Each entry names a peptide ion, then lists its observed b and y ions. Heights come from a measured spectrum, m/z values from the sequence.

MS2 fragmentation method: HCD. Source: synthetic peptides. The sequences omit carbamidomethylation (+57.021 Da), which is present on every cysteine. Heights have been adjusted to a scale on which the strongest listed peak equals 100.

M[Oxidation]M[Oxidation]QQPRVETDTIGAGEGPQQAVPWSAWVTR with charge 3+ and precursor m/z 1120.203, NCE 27
<peaks>
1. 175.12|2.3 y1
2. 276.17|3.9 y2
3. 375.24|2.0 y3
4. 501.76|6.0 y8^2
5. 551.20|2.6 b4
6. 561.31|4.1 y4
7. 632.35|3.6 y5
8. 675.29|4.0 b11^2
9. 719.38|5.4 y6
10. 760.35|4.4 b13^2
11. 763.40|5.6 y13^2
12. 791.91|4.8 y14^2
13. 795.87|2.3 b14^2
14. 888.90|3.4 b16^2
15. 905.46|2.6 y7
16. 917.41|2.4 b17^2
17. 1002.52|100.0 y8
18. 1029.96|2.6 b19^2
19. 1032.46|1.8 b8
20. 1093.99|6.1 b20^2
21. 1101.58|13.8 y9
22. 1129.51|15.7 b21^2
23. 1172.62|14.7 y10
24. 1179.05|10.8 b22^2
25. 1248.53|3.2 b10
26. 1300.68|5.3 y11
27. 1349.58|2.5 b11
28. 1404.71|1.9 y26^2
29. 1428.74|1.7 y12
30. 1462.67|8.6 b12
31. 1468.74|3.4 y27^2
32. 1519.69|1.7 b13
33. 1525.79|2.3 y13
34. 1582.81|5.0 y14
35. 1590.73|7.6 b14
36. 1647.75|2.6 b15
37. 1768.88|1.9 y16
38. 1776.79|4.0 b16
39. 1833.81|4.7 b17
</peaks>

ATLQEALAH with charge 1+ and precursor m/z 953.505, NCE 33
<peaks>
1. 156.08|100.0 y1
2. 227.11|71.5 y2
3. 340.20|50.2 y3
4. 411.24|46.1 y4
5. 414.23|21.2 b4
6. 540.28|30.3 y5
7. 543.28|44.4 b5
8. 614.31|77.1 b6
9. 727.40|32.9 b7
10. 798.44|19.9 b8
</peaks>

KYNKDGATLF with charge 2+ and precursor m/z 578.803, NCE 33
<peaks>
1. 166.09|100.0 y1
2. 279.17|45.8 y2
3. 292.17|9.6 b2
4. 406.21|20.0 b3
5. 439.72|22.2 b8^2
6. 496.26|19.7 b9^2
7. 534.30|30.4 b4
8. 623.30|6.4 y6
9. 649.33|8.9 b5
10. 706.35|10.9 b6
11. 777.39|24.4 b7
12. 865.44|17.7 y8
13. 878.44|55.0 b8
14. 991.52|22.7 b9
15. 1028.50|18.7 y9
</peaks>

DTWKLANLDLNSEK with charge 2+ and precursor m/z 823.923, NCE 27
<peaks>
1. 147.11|12.6 y1
2. 217.08|3.0 b2
3. 276.16|4.1 y2
4. 363.19|17.2 y3
5. 403.16|19.4 b3
6. 477.23|16.4 y4
7. 531.26|13.1 b4
8. 590.31|28.0 y5
9. 622.85|31.0 y11^2
10. 644.34|32.5 b5
11. 705.34|24.7 y6
12. 715.38|22.0 b6
13. 715.89|34.9 y12^2
14. 766.41|19.8 y13^2
15. 818.43|23.3 y7
16. 932.47|41.2 y8
17. 942.50|5.4 b8
18. 1003.51|96.8 y9
19. 1057.53|17.3 b9
20. 1116.59|100.0 y10
21. 1244.68|16.8 y11
</peaks>

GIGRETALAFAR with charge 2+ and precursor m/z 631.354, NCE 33
<peaks>
1. 171.11|22.8 b2
2. 175.12|100.0 y1
3. 228.13|5.7 b3
4. 246.16|12.1 y2
5. 343.19|2.3 b7^2
6. 384.24|20.5 b4
7. 393.22|13.6 y3
8. 399.73|4.0 b8^2
9. 435.25|8.8 b9^2
10. 464.26|24.2 y4
11. 508.78|3.9 b10^2
12. 513.28|9.6 b5
13. 517.79|5.9 y9^2
14. 544.30|1.2 b11^2
15. 546.30|13.3 y10^2
16. 577.35|21.2 y5
17. 602.84|4.9 y11^2
18. 614.33|40.4 b6
19. 648.38|26.5 y6
20. 685.36|14.5 b7
21. 749.43|39.9 y7
22. 798.45|20.2 b8
23. 869.48|49.4 b9
24. 878.47|44.4 y8
25. 1016.55|19.9 b10
26. 1087.59|22.4 b11
</peaks>

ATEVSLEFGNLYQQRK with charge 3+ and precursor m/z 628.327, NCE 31
<peaks>
1. 147.11|12.4 y1
2. 173.09|27.9 b2
3. 280.17|2.6 y4^2
4. 302.13|20.3 b3
5. 303.21|4.8 y2
6. 431.27|6.0 y3
7. 503.78|8.4 y8^2
8. 559.33|11.6 y4
9. 577.31|41.9 y9^2
10. 601.32|4.8 b6
11. 641.83|35.3 y10^2
12. 698.37|35.9 y11^2
13. 722.39|20.0 y5
14. 741.89|100.0 y12^2
15. 791.42|52.1 y13^2
16. 835.48|9.8 y6
17. 855.94|37.7 y14^2
18. 1006.54|19.9 y8
19. 1153.61|16.2 y9
20. 1282.65|11.0 y10
21. 1482.77|2.8 y12
</peaks>

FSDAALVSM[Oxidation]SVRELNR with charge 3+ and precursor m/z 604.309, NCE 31
<peaks>
1. 175.12|23.4 y1
2. 235.11|21.3 b2
3. 266.15|2.4 y4^2
4. 350.13|24.4 b3
5. 402.25|4.7 y3
6. 421.17|7.2 b4
7. 437.25|2.6 y7^2
8. 492.21|6.1 b5
9. 510.77|3.0 y8^2
10. 554.28|29.0 y9^2
11. 603.82|100.0 y10^2
12. 605.29|3.2 b6
13. 660.36|70.2 y11^2
14. 695.88|72.0 y12^2
15. 731.40|44.0 y13^2
16. 788.91|90.2 y14^2
17. 832.43|72.6 y15^2
</peaks>

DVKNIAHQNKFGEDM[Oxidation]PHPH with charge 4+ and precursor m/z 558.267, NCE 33
<peaks>
1. 156.08|100.0 y1
2. 215.10|5.0 b2
3. 244.12|5.3 y4^2
4. 253.13|52.8 y2
5. 317.64|1.7 y5^2
6. 343.20|1.7 b3
7. 375.16|1.0 y6^2
8. 389.71|2.8 b7^2
9. 390.19|2.2 y3
10. 432.57|0.8 b11^3
11. 453.74|1.7 b8^2
12. 457.24|3.7 b4
13. 468.19|0.7 y8^2
14. 487.24|11.2 y4
15. 494.59|1.8 b13^3
16. 510.76|1.8 b9^2
17. 530.57|3.0 y13^3
18. 532.93|4.5 b14^3
19. 541.72|1.6 y9^2
20. 570.32|2.9 b5
21. 574.81|2.3 b10^2
22. 581.94|1.4 b15^3
23. 591.94|2.0 y15^3
24. 629.96|6.4 y16^3
25. 634.28|1.8 y5
26. 641.36|3.5 b6
27. 648.35|1.9 b11^2
28. 659.98|2.4 b17^3
29. 662.79|1.2 y11^2
30. 672.66|7.7 y17^3
31. 726.82|1.9 y12^2
32. 741.38|2.5 b13^2
33. 749.30|2.4 y6
34. 778.42|1.7 b7
35. 795.35|2.9 y13^2
36. 798.89|2.4 b14^2
37. 830.87|2.0 y14^2
38. 872.41|1.2 b15^2
39. 887.41|1.2 y15^2
40. 935.37|2.6 y8
41. 1082.44|0.9 y9
</peaks>

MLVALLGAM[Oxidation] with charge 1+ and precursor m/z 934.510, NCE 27
<peaks>
1. 166.05|13.2 y1
2. 237.09|10.9 y2
3. 245.13|10.9 b2
4. 294.11|23.9 y3
5. 344.20|18.2 b3
6. 407.20|72.1 y4
7. 415.24|57.5 b4
8. 520.28|33.7 y5
9. 528.32|100.0 b5
10. 591.32|17.4 y6
11. 641.41|33.4 b6
12. 690.39|4.9 y7
13. 698.43|17.8 b7
14. 769.46|13.5 b8
</peaks>

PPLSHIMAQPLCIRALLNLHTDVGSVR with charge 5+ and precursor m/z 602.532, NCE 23
<peaks>
1. 175.12|5.4 y1
2. 266.65|8.5 b5^2
3. 323.19|38.0 b6^2
4. 388.71|31.0 b7^2
5. 418.24|4.1 y4
6. 424.23|24.0 b8^2
7. 435.73|5.6 y8^2
8. 488.26|49.7 b9^2
9. 517.31|3.8 y5
10. 532.29|38.5 b5
11. 536.78|4.8 b10^2
12. 555.32|3.0 y15^3
13. 593.33|11.5 b11^2
14. 600.33|4.7 b16^3
15. 605.83|8.6 y11^2
16. 632.34|6.9 y6
17. 645.37|13.6 b6
18. 646.36|9.2 y17^3
19. 678.71|100.0 y18^3
20. 697.89|4.4 y13^2
21. 721.40|24.1 y19^3
22. 733.38|17.5 y7
23. 745.08|43.5 y20^3
24. 788.76|32.0 y21^3
25. 847.45|5.8 b8
</peaks>

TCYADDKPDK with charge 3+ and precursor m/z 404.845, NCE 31
<peaks>
1. 147.11|40.8 y1
2. 262.09|43.4 b2
3. 262.14|17.0 y2
4. 301.66|45.3 y5^2
5. 359.19|100.0 y3
6. 394.69|32.7 y7^2
7. 425.15|9.2 b3
8. 476.22|31.4 y8^2
9. 487.29|24.2 y4
10. 556.24|30.3 y9^2
11. 602.31|16.9 y5
12. 717.34|55.7 y6
13. 788.38|75.5 y7
</peaks>

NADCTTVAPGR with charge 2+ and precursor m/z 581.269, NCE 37
<peaks>
1. 175.12|23.0 y1
2. 186.09|54.9 b2
3. 301.11|20.5 b3
4. 329.19|68.5 y3
5. 400.23|100.0 y4
6. 499.30|44.3 y5
7. 600.35|64.7 y6
8. 701.39|68.0 y7
9. 861.42|67.2 y8
10. 976.45|78.5 y9
</peaks>

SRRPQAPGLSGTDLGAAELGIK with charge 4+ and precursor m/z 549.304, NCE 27
<peaks>
1. 147.11|4.8 y1
2. 260.20|2.0 y2
3. 317.22|2.6 y3
4. 400.24|1.2 b3
5. 403.55|1.9 b12^3
6. 425.74|2.0 b8^2
7. 430.30|3.2 y4
8. 479.59|1.5 b14^3
9. 482.28|9.1 b9^2
10. 498.60|2.9 b15^3
11. 525.79|8.4 b10^2
12. 554.30|9.9 b11^2
13. 559.34|5.3 y5
14. 604.83|6.1 b12^2
15. 630.38|16.6 y6
16. 662.34|100.0 b13^2
17. 701.42|12.9 y7
18. 718.88|7.9 b14^2
19. 747.39|14.6 b15^2
20. 758.44|41.3 y8
21. 782.91|4.5 b16^2
22. 871.52|2.9 y9
23. 882.95|1.7 b18^2
24. 986.55|2.5 y10
</peaks>